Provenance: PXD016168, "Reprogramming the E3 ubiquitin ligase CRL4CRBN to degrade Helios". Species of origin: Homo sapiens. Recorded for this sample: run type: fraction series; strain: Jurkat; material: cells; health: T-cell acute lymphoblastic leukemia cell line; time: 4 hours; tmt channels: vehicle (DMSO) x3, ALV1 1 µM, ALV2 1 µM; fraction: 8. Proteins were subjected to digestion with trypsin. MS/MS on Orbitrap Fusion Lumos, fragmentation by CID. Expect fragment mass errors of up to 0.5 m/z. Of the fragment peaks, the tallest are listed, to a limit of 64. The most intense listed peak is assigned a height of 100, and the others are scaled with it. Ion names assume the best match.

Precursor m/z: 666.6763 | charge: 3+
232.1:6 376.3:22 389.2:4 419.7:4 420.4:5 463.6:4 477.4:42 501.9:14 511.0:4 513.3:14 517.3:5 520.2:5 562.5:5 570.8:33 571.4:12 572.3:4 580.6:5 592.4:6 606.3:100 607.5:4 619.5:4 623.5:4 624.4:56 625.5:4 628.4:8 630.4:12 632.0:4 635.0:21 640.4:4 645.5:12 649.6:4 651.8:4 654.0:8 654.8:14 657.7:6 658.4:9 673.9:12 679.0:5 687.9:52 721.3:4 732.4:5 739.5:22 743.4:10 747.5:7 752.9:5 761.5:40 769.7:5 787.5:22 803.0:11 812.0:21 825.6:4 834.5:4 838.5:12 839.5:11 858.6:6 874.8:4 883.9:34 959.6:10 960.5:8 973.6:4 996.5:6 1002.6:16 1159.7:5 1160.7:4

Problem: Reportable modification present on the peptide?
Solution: Yes, it is modified: a TMT 6/10/11-plex tag on the N-terminus and a TMT 6/10/11-plex tag on K13.

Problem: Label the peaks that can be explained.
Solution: 376.3: y1, 477.4: y2, 624.4: y3, 787.5: y4, 858.6: y5, 973.6: y6, 743.4: b4, 513.3: b7++, 570.8: b8++, 606.3: b9++, 687.9: b10++, 761.5: b11++, 812.0: b12++, 803.0: b12-H2O++, 628.4: b3 or y9++, 625.5: y3 M+1

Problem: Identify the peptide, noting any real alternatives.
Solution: [TMT6plex]-HFNDPNADAYFTK[TMT6plex]
Estimated probability: 99%

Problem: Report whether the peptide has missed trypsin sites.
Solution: No, none.

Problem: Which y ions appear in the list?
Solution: y1, y2, y3, y4, y5 and y6.

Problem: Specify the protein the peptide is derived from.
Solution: PAN2-PAN3 deadenylation complex subunit PAN3 (PAN3, Q58A45), residues 582 to 594.

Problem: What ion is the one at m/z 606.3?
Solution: The peak at m/z 606.3 is the ion b9++, which here means the first 9 residues (HFNDPNADA), charge 2+.